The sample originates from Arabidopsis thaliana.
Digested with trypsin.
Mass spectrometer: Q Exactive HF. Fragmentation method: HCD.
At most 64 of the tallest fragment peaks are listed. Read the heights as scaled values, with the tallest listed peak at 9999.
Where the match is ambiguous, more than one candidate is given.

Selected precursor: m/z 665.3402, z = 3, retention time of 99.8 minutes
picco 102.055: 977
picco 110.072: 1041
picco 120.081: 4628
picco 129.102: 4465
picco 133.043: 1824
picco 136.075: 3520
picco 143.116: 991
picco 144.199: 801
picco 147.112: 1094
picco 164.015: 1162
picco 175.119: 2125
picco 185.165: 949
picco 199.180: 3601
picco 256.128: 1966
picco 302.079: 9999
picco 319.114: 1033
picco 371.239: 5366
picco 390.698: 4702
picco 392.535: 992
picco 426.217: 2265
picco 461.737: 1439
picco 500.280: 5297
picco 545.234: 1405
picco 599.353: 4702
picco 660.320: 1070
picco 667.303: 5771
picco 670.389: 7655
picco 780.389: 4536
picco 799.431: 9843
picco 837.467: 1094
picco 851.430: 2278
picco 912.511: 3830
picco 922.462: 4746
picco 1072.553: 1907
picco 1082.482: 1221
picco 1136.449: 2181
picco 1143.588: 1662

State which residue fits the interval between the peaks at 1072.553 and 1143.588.
Subtraction gives 71.035, which matches the residue mass of alanine (A) (71.037).

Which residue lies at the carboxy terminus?
It is arginine (R).

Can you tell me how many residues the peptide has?
Length: 18 residues.

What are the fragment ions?
| m/z | ion |
|---|---|
| 175.119 | y1 |
| 371.239 | y3 |
| 500.280 | y4 |
| 599.353 | y5 |
| 670.389 | y6 |
| 799.431 | y7 |
| 912.511 | y8 |
| 1072.553 | y9 |
| 1143.588 | y10 |
| 667.303 | b6 |
| 780.389 | b7 |
| 390.698 | b7++ |
| 851.430 | b8 |
| 426.217 | b8++ |
| 922.462 | b9 |
| 461.737 | b9++ |
| 1082.482 | b10 |
| 102.055 | imm. E |
| 110.072 | imm. H |
| 133.043 | imm. C(cam) |

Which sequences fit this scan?
HTAEEVLAAC[Carbamidomethyl]LEAVEPVR - confident, 99%

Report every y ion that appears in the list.
y1, y3, y4, y5, y6, y7, y8, y9 and y10.

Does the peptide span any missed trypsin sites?
It has none.

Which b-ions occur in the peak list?
b6, b7, b8, b9 and b10.